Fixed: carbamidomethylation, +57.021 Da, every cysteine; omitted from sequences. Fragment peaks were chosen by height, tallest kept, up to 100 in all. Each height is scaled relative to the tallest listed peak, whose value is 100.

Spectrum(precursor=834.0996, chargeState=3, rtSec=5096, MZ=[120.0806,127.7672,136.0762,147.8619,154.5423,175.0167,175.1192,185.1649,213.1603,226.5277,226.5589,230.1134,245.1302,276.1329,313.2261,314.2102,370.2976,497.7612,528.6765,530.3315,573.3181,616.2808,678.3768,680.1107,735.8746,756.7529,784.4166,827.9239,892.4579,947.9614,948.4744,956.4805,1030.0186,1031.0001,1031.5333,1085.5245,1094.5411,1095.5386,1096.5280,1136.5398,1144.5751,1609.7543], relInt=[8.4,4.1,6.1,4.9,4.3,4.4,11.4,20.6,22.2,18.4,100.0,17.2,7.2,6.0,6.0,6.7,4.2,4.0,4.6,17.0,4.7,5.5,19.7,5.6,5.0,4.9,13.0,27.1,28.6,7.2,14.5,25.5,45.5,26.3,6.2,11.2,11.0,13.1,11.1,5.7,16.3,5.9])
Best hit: VLTQFQESPDAWTRVPDILER (0.99)
Mass error: +0.5 ppm
Share of listed intensity explained: 51%
Backbone bonds with an ion: 10 of 20
Fragment matches:
- immonium F, 120.0806
- y(1), 175.1192
- a(2), 185.1649
- b(2), 213.1603
- int TQ, 230.1134
- int QF, 276.1329
- b(3), 314.2102
- y(4), 530.3315
- y(11)++, 678.3768
- y(13)++, 784.4166
- y(14)++, 827.9239
- y(15)++, 892.4579
- y(16)-NH3++, 947.9614
- y(16)++, 956.4805
- y(17)++, 1030.0186
- y(18)-NH3++, 1085.5245
- y(19)++, 1144.5751

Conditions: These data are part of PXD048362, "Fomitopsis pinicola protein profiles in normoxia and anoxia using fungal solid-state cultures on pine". organism=Fomitopsis pinicola. Proteins run briefly into SDS-PAGE, excised as a single band, trypsin digested; peptides analysed by LC-MS/MS on an Orbitrap (Q-Exactive HF / Exploris 480). Protein cleavage by trypsin. MS/MS acquired on Orbitrap Exploris 480.